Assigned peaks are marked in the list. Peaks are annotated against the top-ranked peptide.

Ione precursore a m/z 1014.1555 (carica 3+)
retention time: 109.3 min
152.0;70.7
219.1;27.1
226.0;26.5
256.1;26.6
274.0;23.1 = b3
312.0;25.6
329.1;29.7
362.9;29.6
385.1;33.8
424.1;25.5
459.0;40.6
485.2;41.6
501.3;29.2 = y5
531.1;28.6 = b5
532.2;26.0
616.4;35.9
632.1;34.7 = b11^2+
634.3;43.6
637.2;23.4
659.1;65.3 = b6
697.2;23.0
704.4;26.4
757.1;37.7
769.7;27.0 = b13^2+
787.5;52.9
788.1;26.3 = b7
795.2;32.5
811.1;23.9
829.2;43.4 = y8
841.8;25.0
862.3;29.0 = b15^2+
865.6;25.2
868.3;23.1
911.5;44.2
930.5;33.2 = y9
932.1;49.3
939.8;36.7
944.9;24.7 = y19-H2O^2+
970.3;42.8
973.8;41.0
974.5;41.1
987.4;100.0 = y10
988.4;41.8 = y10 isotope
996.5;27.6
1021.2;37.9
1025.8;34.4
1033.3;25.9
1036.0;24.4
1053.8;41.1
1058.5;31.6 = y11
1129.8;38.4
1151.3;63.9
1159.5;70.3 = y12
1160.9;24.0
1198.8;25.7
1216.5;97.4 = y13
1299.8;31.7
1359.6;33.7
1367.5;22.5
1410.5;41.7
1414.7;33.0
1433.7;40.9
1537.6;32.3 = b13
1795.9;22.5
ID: DSAEQQEAM[Oxidation]QKFQADTGTAGTTNLGALLK [confident, 99%]
Modified residues: oxidation on M9
Precursor error: -0.3 ppm
Matched intensity: 32%
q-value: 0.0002
Protein: 30S ribosomal protein S1 (rpsA, Q0KDH6)
Protein's organism: Cupriavidus necator
Order not fixed by the main ion series: D1-A3, E4-Q5, A8-K11, F12-Q13, A14-D15, T22-L24, G25-K29

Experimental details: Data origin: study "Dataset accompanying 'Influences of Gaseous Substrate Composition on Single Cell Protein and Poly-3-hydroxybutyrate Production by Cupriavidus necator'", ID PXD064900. Taxonomy: Cupriavidus necator H16. Peptides were generated by digestion with trypsin. The measurements were made on Orbitrap Fusion Lumos. Fragment tolerance: 0.5 m/z.